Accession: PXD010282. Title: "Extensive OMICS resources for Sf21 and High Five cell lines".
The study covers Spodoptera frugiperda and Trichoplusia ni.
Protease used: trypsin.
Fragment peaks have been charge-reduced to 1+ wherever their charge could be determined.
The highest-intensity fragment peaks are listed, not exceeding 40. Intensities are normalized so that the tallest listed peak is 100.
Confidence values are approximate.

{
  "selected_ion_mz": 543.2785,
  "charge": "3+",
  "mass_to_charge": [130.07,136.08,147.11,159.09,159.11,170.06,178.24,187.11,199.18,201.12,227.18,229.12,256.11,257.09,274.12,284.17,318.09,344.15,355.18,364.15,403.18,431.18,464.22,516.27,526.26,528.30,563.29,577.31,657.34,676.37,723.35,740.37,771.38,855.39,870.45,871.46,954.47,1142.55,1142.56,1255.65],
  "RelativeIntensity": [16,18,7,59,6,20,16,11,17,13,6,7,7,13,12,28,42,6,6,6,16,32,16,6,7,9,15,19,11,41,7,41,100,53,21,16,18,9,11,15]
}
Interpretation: WSVLGNTVNEMLHK (confidence 0.99)
Modifications: none; Elemental formula: C72H114N20O21S; Calculated monoisotopic mass: 1626.8188 Da; Mass error: -3.2 ppm; Matched intensity: 48%; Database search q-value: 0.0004; Protein: Fatty acyl-CoA reductase (LOC113498612, A0A7E5W1K5); Residues: 318-331; Observed mass: 1626.814 Da
Annotated peaks:
771.38,y6
159.09,immonium W
740.37,b7-H2O
284.17,y2
870.45,y7
954.47,b9-NH3
1255.65,y11
201.12,internal-TV
274.12,b2
657.34,b6
187.11,internal-SV
1142.56,y10
528.30,y4
256.11,b2-H2O
147.11,y1
159.11,internal-SV-CO
355.18,b3-H2O